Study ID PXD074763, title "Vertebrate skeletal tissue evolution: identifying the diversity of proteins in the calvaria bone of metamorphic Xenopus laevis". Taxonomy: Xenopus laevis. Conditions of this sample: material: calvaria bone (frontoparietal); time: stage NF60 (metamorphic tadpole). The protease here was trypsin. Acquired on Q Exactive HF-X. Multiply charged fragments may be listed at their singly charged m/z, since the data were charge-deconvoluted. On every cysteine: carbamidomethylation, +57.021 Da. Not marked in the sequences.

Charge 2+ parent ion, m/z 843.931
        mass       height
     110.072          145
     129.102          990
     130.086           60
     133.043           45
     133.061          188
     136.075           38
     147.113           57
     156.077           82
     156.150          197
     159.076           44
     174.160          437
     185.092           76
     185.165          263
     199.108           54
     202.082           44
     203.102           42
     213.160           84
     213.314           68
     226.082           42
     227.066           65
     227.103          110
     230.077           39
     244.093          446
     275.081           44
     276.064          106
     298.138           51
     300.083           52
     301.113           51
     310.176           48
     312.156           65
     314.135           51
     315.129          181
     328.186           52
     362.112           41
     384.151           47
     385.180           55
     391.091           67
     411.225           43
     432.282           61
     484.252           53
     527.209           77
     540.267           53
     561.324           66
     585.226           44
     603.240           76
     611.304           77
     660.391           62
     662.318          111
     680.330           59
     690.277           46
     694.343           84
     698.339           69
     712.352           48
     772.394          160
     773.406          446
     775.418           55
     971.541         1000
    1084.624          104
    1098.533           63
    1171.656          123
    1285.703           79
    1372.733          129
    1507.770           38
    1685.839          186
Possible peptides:
- DQASNSLPVDVEATLK, very strong, 99%
Modifications: none | Calculated mass: 1685.8472 Da | Matched intensity: 49% | Bond coverage: 11 of 15 | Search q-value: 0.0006 | Precursor neutral mass: 1685.847 Da | Cleavage: one end was not made by the enzyme | Order taken from the database: D1-Q2, P8-V9, A13-L15
Peak assignments: y9 (971.541), y1-H2O (129.102), b2 (244.093), b3 (315.129), y13 (1372.733), y11 (1171.656), y10 (1084.624), y12 (1285.703), int. PVDVEA (611.304), b6 (603.240), y5 (561.324), b2-NH3 (227.066), int. PVD (312.156), y6 (660.391), y4 (432.282), y1-NH3 (130.086), y1 (147.113), y7 (775.418), int. PVDVE (540.267), b4-H2O (384.151), b6-H2O (585.226), int. PVDV (411.225), b2-H2O (226.082)